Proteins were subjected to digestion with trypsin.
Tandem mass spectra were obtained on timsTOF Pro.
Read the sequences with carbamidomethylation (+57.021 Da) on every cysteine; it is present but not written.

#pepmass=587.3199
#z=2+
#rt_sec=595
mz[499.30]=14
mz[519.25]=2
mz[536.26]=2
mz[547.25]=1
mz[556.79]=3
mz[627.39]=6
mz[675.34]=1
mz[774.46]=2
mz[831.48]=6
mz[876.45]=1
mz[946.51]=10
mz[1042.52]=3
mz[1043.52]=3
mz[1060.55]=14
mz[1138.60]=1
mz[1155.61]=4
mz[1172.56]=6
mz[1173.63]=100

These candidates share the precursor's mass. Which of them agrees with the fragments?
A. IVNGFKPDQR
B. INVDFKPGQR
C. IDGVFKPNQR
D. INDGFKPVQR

Option: D; peptide: INDGFKPVQR. Matched b and y ions: 1 for A, 2 for B, 1 for C and 8 for D.

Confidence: 0.99
What each peak is:
499.30 → y4
627.39 → y5
774.46 → y6
831.48 → y7
946.51 → y8
1060.55 → y9
547.25 → b5
675.34 → b6
1043.52 → y9-NH3
519.25 → a5
1173.63 → p